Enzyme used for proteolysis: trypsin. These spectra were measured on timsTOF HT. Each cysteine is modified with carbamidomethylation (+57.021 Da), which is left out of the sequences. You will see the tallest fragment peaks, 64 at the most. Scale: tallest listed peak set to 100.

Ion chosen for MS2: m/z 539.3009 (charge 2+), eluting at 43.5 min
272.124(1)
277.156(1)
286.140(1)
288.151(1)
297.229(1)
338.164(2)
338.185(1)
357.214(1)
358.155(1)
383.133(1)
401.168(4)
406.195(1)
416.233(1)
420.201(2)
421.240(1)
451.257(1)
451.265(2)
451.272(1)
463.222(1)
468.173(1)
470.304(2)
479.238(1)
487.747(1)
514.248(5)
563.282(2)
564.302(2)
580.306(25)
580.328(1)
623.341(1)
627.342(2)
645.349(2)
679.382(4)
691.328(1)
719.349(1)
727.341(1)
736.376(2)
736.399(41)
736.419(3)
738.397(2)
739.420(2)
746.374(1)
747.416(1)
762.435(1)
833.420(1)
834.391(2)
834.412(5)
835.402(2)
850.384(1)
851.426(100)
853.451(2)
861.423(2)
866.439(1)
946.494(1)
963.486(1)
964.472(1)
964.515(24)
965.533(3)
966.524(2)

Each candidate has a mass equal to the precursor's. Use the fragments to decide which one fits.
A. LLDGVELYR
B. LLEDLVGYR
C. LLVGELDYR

The answer is LLDGVELYR, option A.

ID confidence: 0.99
Fragment assignments: 338.185 is y2 +YR; 451.265 is y3 +L; 580.306 is y4 +E; 679.382 is y5 +V; 736.399 is y6 +G; 851.426 is y7 +D; 964.515 is y8 +L; 627.342 is b6; 563.282 is y4-NH3; 833.420 is y7-H2O; 834.391 is y7-NH3; 946.494 is y8-H2O; 272.124 is int DGV; 277.156 is int LY; 286.140 is int LDG; 401.168 is int DGVE; 406.195 is int ELY